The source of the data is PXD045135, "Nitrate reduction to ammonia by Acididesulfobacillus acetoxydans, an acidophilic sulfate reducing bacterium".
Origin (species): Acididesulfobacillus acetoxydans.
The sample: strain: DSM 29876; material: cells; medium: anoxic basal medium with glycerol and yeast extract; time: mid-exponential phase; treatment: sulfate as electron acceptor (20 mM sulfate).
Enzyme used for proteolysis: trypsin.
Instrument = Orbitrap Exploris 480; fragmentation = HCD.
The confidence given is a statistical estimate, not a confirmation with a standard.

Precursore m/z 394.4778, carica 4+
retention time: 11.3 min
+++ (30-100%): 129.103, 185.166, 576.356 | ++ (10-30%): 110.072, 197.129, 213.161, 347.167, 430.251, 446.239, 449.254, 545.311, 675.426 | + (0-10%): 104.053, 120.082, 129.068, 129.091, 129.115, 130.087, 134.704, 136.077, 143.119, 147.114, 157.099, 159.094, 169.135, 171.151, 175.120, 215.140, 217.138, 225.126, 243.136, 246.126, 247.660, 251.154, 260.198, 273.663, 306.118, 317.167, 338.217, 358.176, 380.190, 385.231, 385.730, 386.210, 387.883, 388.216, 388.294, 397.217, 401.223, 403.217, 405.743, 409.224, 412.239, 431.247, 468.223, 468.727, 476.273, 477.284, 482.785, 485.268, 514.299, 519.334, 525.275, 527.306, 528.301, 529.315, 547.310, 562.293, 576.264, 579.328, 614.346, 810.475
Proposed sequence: IHTGIGVSPVHMAKK (confidence 90%)
Modified residues: none; Formula: C70H119N21O18S; Theoretical neutral mass: 1573.8763 Da; Mass error: +3.7 ppm; Matched intensity: 21%; Protein's organism: Acididesulfobacillus acetoxydans; Order not shown by the fragments: I1-H2, T3-G4, P9-V10, M12-K14
Peak labels:
147.11	y1
477.28	y4
614.35	y5
810.48	y7
405.74	y7²⁺
449.25	y8²⁺
527.31	y10²⁺
251.15	b2
409.22	b4
579.33	b6
129.10	y1-H2O
130.09	y1-NH3
397.22	y7-NH3²⁺
104.05	M immonium
110.07	H immonium